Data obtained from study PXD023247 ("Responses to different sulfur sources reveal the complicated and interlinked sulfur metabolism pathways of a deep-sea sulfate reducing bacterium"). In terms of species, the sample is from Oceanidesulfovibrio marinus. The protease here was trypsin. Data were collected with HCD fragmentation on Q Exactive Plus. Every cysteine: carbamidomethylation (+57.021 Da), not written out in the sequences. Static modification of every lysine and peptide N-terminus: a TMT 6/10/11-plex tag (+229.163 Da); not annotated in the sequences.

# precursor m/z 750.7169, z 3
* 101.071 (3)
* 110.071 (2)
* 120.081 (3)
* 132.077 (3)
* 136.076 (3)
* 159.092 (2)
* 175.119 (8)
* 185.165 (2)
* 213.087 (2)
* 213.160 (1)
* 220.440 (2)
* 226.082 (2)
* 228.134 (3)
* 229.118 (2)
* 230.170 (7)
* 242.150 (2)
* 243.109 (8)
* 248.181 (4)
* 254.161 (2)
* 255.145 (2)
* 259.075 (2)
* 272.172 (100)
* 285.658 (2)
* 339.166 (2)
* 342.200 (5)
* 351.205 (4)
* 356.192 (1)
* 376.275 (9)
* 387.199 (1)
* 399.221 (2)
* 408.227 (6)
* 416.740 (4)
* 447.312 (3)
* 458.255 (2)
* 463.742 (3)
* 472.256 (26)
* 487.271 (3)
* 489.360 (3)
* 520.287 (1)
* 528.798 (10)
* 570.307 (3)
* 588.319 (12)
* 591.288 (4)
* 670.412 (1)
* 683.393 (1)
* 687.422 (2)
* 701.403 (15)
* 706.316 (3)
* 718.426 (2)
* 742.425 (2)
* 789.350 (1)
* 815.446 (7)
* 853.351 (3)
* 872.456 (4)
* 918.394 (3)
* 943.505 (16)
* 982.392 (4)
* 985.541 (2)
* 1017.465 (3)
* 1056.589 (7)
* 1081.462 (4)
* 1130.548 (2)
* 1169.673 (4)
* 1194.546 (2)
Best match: EQTLNQLLVEM(ox)DGFDPR
Confidence: 99%
Modified residues: oxidation on M11 | Intensity explained: 70% | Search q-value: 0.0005 | From protein: ATP-dependent zinc metalloprotease FtsH (ftsH, A0A6P1ZDY7) | Position in protein: 295-311 | Protein's organism: Oceanidesulfovibrio marinus | Observed mass: 2249.129 Da
What each peak is: 101.071 immonium Q, 120.081 immonium F, 175.119 y1, 185.165 internal LV-CO, 213.087 internal DP, 213.160 internal LV, 228.134 internal LN, 229.118 internal VE, 230.170 cleaved tag, 242.150 internal QL, 243.109 internal NQ, 254.161 y2-H2O, 255.145 y2-NH3, 272.172 y2, 342.200 internal LVE, 356.192 internal LNQ, 387.199 y3, 487.271 b2, 570.307 b3-H2O, 588.319 b3, 591.288 y5, 683.393 b4-H2O, 701.403 b4, 706.316 y6, 789.350 y7-CH4SO, 815.446 b5, 853.351 y7, 918.394 y8-CH4SO, 943.505 b6, 982.392 y8, 1017.465 y9-CH4SO, 1056.589 b7, 1081.462 y9, 1130.548 y10-CH4SO, 1169.673 b8, 1194.546 y10